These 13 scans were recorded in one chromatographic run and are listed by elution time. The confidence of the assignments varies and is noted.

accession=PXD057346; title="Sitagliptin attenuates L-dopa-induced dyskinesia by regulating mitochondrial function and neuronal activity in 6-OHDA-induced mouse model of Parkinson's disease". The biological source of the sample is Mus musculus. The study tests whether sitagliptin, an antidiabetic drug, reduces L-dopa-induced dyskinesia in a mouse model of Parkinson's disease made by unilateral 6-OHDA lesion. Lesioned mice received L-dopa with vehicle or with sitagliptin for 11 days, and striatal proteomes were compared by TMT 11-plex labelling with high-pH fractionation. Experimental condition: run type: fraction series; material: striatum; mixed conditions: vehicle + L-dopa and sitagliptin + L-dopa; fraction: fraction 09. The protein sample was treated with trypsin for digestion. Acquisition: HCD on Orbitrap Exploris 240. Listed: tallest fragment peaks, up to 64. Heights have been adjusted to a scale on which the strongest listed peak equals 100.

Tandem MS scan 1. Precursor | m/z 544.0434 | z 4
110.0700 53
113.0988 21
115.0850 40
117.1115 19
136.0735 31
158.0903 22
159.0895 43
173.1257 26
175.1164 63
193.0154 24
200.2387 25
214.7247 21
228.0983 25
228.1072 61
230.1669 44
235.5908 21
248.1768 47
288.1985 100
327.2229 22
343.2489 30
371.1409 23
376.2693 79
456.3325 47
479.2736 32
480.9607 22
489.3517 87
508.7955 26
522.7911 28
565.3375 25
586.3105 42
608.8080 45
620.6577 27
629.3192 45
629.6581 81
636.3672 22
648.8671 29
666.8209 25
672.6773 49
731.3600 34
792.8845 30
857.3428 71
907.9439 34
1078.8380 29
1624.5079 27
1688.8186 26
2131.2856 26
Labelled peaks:
288.1985: y2
629.6581: b14+++ 13C
175.1164: y1
456.3325: b2
608.8080: y10++
629.3192: b14+++
230.1669: intact tag
586.3105: b13+++
731.3600: y6
479.2736: b6++
343.2489: b1
648.8671: b9-NH3++
522.7911: b7++
158.0903: y1-NH3
Matches:
  [+229.1629]-LLTERDSLREANEELR: firm

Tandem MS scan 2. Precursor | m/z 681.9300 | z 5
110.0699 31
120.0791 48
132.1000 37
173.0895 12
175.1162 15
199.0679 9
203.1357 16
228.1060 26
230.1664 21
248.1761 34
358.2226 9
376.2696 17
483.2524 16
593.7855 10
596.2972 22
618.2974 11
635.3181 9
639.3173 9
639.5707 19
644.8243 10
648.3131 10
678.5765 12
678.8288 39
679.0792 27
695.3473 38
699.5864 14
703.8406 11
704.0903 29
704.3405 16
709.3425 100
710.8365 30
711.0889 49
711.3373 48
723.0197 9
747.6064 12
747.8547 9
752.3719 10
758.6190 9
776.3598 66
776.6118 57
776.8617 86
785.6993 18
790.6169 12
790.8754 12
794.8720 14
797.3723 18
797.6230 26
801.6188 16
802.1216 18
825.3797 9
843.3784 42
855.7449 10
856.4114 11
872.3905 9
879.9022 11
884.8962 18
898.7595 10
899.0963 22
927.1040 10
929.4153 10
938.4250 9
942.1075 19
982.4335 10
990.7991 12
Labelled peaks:
709.3425: b10++
711.3373: y12++ 13C
120.0791: Imm-F
132.1000: y1
110.0699: Imm-H
710.8365: y12++
596.2972: b8++
230.1664: intact tag
203.1357: y2
483.2524: b6++
752.3719: b4
644.8243: b9++
358.2226: b1
Matches:
  [+229.1629]-QHQEGRPEPEPRGEERTEPLEEFDTAL: good

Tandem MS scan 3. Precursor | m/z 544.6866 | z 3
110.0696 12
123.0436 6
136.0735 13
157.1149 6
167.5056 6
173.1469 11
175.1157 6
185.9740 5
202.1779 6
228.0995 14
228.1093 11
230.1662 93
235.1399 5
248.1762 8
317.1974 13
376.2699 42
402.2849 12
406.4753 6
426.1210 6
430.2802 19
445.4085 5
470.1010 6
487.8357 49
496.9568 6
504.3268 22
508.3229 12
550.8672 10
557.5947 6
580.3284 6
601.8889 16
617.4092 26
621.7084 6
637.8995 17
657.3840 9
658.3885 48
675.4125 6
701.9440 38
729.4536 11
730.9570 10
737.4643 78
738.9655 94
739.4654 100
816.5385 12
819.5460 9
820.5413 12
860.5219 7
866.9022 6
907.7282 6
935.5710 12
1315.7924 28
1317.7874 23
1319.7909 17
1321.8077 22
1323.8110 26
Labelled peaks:
230.1662: intact tag
487.8357: y4++
658.3885: b4
376.2699: y1
617.4092: y3
504.3268: y2
430.2802: b2
601.8889: y6++
317.1974: b1
402.2849: a2
508.3229: b5++
Matches:
  [+229.1629]-SLLDK[+229.1629]LQK[+229.1629]: good

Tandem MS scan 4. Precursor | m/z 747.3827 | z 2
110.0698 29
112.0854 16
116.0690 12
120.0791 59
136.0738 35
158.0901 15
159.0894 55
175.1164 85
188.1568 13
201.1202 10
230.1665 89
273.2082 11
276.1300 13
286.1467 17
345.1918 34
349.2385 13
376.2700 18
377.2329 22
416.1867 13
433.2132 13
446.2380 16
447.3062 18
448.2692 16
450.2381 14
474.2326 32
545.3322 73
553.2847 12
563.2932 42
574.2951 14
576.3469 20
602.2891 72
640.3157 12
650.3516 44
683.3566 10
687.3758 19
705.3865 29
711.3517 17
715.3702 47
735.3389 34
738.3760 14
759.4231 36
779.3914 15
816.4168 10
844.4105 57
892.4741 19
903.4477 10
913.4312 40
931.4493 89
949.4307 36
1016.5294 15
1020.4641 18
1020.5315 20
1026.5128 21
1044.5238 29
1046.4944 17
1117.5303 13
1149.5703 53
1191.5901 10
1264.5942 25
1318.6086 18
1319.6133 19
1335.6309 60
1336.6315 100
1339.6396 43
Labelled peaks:
230.1665: intact tag
931.4493: b6
175.1164: y1
602.2891: b3
120.0791: Imm-F
844.4105: b5
1149.5703: y9
715.3702: b4
650.3516: y5
913.4312: b6-H2O
345.1918: b1
474.2326: b2
1044.5238: b7
1026.5128: b7-H2O
1020.5315: y8
687.3758: a4
892.4741: y7
286.1467: y2-NH3
446.2380: a2
112.0854: Imm-R-NH3
1016.5294: a7
779.3914: y6
158.0901: y1-NH3
450.2381: y3
574.2951: a3
738.3760: precursor-H2O++
276.1300: internal FQ
433.2132: y3-NH3
1191.5901: b8
201.1202: internal SL
816.4168: a5
903.4477: a6
Matches:
  [+229.1629]-DEQLESLFQR: firm
Probable second peptide in the scan: [+229.1629]-HGESAWNLENRFSGWYDADLSPAGHEEAK[+229.1629] [z=5] - y1 376.2700, y2 447.3062, b3 553.2847, y3 576.3469, b4 640.3157, y4 705.3865, b5 711.3517

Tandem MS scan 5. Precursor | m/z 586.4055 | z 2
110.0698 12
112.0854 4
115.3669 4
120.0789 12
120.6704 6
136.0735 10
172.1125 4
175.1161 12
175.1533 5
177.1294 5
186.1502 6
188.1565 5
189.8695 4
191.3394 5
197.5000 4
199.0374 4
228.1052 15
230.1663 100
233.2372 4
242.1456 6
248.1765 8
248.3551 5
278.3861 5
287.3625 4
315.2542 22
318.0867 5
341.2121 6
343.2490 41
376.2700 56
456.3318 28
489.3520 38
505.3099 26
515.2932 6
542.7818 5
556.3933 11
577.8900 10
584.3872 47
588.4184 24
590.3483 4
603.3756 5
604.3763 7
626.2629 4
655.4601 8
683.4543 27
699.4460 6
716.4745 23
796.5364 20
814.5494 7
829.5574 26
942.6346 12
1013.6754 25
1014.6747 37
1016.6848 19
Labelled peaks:
230.1663: intact tag
376.2700: y1
584.3872: b4
343.2490: b1
489.3520: y2
456.3318: b2
683.4543: b5
829.5574: y6
588.4184: y3
716.4745: y5
315.2542: a1
796.5364: b6
556.3933: a4
577.8900: precursor-NH3++
655.4601: a5
699.4460: y5-NH3
242.1456: internal IGA
341.2121: internal IGAV
Matches:
  [+229.1629]-IIGAVLK[+229.1629]: speculative
  [+229.1629]-LLGAVLK[+229.1629]: speculative
Leucine and isoleucine cannot be told apart here.

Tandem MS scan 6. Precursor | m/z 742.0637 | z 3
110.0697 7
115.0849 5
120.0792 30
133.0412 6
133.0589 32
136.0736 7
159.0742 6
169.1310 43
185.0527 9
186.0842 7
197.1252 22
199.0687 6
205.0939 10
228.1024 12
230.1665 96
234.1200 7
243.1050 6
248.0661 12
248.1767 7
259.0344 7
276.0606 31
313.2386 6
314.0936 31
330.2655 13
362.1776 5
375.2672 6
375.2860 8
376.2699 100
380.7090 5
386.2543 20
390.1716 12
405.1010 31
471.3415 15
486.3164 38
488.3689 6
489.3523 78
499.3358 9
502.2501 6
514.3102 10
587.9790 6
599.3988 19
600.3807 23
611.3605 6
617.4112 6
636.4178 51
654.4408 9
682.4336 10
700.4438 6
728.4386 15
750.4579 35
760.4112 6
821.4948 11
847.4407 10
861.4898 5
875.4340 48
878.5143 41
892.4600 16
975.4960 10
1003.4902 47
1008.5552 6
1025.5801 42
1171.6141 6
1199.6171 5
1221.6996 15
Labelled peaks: no ion series assigned
Matches: unknown

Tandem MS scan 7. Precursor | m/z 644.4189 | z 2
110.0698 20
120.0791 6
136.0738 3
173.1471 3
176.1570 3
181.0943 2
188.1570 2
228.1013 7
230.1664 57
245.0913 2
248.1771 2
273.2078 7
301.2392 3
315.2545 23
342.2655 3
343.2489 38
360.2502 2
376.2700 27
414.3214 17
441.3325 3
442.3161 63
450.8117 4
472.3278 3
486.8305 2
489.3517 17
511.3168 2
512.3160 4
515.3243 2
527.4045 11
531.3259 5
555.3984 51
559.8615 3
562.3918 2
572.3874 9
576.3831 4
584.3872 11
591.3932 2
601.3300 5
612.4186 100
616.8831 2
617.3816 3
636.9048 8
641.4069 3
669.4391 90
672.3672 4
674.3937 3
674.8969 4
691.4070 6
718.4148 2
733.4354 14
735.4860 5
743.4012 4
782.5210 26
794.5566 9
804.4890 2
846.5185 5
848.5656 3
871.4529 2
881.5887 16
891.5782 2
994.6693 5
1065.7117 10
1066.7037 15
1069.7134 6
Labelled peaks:
612.4186: precursor-CH4SO++
669.4391: y4-CH4SO
442.3161: b2
230.1664: intact tag
555.3984: b3
343.2489: b1
376.2700: y1
782.5210: y5-CH4SO
315.2545: a1
414.3214: a2
489.3517: y2
881.5887: y6-CH4SO
733.4354: y4
527.4045: a3
572.3874: y3-CH4SO
846.5185: y5
735.4860: b5-CH4SO
848.5656: b6-CH4SO
472.3278: y2-NH3
Matches:
  [+229.1629]-LVLPM[+15.9949]IK[+229.1629]: tentative

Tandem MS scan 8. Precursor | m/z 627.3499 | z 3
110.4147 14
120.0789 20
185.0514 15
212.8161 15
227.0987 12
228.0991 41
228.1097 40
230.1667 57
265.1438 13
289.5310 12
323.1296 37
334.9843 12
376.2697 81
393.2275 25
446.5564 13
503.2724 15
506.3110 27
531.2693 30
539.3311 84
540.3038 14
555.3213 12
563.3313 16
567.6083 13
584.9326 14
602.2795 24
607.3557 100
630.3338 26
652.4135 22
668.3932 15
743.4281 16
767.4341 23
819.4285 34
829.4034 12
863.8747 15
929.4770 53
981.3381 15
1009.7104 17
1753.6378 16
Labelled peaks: no ion series assigned
Matches: not identified

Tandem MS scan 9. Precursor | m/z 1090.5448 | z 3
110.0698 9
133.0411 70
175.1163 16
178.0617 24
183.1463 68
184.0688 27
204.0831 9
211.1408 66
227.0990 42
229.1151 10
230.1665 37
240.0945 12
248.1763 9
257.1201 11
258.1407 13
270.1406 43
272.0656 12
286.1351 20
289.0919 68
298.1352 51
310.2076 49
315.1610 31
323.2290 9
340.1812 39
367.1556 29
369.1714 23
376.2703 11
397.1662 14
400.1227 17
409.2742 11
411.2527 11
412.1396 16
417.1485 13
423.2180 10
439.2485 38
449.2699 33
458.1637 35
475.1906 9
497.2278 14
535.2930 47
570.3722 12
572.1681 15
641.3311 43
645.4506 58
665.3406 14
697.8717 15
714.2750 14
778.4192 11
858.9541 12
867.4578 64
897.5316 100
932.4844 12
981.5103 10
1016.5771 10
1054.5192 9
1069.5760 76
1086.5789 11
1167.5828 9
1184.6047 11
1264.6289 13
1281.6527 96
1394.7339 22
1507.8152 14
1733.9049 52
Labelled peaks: no ion series assigned
Matches: not identified

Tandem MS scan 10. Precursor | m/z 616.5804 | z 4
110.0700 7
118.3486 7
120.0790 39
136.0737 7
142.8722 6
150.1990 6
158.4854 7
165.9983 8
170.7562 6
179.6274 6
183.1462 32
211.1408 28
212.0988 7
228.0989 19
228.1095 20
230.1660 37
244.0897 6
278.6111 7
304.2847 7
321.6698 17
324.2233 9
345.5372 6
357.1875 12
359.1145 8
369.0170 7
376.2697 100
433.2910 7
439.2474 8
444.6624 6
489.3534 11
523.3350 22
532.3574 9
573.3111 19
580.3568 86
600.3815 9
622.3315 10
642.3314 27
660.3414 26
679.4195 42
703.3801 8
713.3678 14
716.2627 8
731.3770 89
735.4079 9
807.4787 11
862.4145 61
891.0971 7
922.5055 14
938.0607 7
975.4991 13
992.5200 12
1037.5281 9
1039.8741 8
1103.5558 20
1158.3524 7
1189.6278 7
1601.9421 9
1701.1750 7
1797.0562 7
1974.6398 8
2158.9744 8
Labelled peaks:
376.2697: y1
731.3770: b7
580.3568: y3
862.4145: b8
679.4195: y4
120.0790: Imm-F
230.1660: intact tag
183.1462: internal PL-CO
211.1408: internal PL
642.3314: b6-H2O
660.3414: b6
523.3350: y2
1103.5558: b10
573.3111: b5
713.3678: b7-H2O
975.4991: b9
807.4787: y5
324.2233: internal PLL
735.4079: y11-H2O++
439.2474: internal PLLD
703.3801: a7
Matches:
  [+229.1629]-AGGSASAMLQPLLDNQVGFK[+229.1629] picked at isotope +1: good

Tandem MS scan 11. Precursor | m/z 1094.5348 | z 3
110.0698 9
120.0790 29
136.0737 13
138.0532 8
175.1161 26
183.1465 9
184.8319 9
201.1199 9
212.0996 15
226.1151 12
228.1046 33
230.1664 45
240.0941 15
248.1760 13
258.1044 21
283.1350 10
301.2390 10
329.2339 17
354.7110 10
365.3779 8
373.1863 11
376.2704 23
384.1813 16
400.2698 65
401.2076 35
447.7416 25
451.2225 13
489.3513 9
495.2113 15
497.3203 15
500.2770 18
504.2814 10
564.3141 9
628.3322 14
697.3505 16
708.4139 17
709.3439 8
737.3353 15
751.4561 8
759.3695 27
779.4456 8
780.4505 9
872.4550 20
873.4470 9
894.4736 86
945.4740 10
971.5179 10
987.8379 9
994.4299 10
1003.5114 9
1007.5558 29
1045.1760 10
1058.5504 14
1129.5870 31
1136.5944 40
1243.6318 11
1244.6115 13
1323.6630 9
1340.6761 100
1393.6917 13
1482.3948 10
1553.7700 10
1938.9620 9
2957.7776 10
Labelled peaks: no ion series assigned
Matches: no peptide assigned

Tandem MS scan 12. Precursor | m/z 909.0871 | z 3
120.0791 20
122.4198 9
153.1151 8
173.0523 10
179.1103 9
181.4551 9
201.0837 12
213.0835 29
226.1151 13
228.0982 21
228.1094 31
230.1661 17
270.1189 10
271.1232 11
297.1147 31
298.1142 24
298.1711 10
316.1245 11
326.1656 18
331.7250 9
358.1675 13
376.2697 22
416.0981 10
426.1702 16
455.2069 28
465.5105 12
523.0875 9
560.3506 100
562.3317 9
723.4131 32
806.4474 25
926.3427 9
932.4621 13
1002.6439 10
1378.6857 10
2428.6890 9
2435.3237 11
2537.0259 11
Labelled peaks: no ion series assigned
Matches: unassigned

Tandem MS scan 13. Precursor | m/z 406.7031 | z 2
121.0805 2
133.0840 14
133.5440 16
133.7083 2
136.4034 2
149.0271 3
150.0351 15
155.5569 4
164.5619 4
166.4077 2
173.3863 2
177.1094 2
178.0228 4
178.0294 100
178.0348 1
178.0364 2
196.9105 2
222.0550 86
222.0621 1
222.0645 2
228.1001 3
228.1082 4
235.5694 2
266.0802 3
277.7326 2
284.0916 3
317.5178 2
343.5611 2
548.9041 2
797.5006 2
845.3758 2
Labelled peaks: no ion series assigned
Matches: no peptide assigned